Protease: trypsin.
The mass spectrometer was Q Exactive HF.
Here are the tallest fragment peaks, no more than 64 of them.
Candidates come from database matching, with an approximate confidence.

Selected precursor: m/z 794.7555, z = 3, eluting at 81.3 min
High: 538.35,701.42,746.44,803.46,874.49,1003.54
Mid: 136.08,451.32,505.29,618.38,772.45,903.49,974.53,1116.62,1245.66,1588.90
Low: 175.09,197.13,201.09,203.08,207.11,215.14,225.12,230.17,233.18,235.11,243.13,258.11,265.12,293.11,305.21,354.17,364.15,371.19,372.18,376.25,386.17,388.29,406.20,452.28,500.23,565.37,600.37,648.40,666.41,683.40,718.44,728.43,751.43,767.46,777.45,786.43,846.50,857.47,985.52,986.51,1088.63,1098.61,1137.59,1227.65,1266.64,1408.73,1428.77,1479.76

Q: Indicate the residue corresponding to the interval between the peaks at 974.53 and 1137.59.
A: A gap of 163.06 fits tyrosine (Y), residue mass 163.06.

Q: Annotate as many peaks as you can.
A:
m/z 451.32: y1 +K[+304.2071]
m/z 538.35: y2 +S
m/z 701.42: y3 +Y
m/z 772.45: y4 +A
m/z 903.49: y5 +M
m/z 974.53: y6 +A
m/z 1137.59: y7 +Y
m/z 1266.64: y8 +E
m/z 376.25: b1 +[+304.2071]-A
m/z 505.29: b2 +E
m/z 618.38: b3 +L
m/z 746.44: b4 +Q
m/z 803.46: b5 +G
m/z 874.49: b6 +A
m/z 1003.54: b7 +E
m/z 1116.62: b8 +I
m/z 1245.66: b9 +E
m/z 1408.73: b10 +Y
m/z 1479.76: b11 +A
m/z 683.40: y3-18
m/z 600.37: b3-18
m/z 728.43: b4-18
m/z 786.43: b5-17
m/z 857.47: b6-17
m/z 985.52: b7-18
m/z 986.51: b7-17
m/z 1098.61: b8-18
m/z 1227.65: b9-18
m/z 718.44: a4
m/z 846.50: a6
m/z 1088.63: a8
m/z 175.09: int. AM-28
m/z 201.09: int. AE
m/z 203.08: int. AM
m/z 207.11: int. YA-28
m/z 215.14: int. EL-28
m/z 225.12: int. EL-18
m/z 235.11: int. YA
m/z 243.13: int. EL
m/z 258.11: int. GAE
m/z 265.12: int. EY-28
m/z 293.11: int. EY
m/z 354.17: int. EIE-18
m/z 364.15: int. EYA
m/z 371.19: int. ELQ
m/z 372.18: int. EIE
m/z 386.17: int. QGAE
m/z 406.20: int. IEY
m/z 136.08: immonium Y
m/z 305.21: intact tag

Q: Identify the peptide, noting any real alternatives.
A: [+304.2071]-AELQGAEIEYAMAYSK[+304.2071], 99%

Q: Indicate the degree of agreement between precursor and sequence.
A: The calculated m/z comes out at 794.7551, for an error of +0.5 ppm.

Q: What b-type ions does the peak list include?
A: b1, b2, b3, b4, b5, b6, b7, b8, b9, b10 and b11.